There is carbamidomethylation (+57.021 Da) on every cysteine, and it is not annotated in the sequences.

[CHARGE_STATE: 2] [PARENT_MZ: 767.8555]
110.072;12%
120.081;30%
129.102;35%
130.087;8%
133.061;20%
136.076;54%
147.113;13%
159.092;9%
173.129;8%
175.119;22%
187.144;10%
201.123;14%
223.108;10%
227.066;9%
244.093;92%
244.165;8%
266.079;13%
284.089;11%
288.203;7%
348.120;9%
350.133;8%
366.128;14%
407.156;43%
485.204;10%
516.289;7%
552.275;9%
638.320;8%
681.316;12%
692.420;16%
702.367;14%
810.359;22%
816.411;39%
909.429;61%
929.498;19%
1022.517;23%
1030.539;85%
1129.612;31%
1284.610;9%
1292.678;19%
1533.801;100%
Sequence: YSDFIVEETFER
Est. probability: 99%
Runners-up: none
Calculated mass: 1533.6987 Da | Precursor mass error: -1.5 ppm | Intensity explained: 30% | Backbone bonds with an ion: 8 of 11 | Protein: Lipocalin/cytosolic fatty-acid binding domain-containing protein (NEMVEDRAFT_v1g170611, A7SH61) | Protein positions: 38-49 | Taxon: Nematostella vectensis
Assigned peaks: 175.119 (y1), 552.275 (y4), 681.316 (y5), 810.359 (y6), 909.429 (y7), 1022.517 (y8), 1284.610 (y10), 366.128 (b3), 348.120 (b3-H2O), 223.108 (a2), 350.133 (int SDF), 120.081 (imm. F), 136.076 (imm. Y)

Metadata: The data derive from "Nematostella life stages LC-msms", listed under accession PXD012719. This one is from Nematostella vectensis. The protein sample was treated with trypsin for digestion. Mass spectrometer used: Q Exactive. These are deconvoluted peaks, so an ion of higher charge, the precursor included, can appear at its 1+ m/z.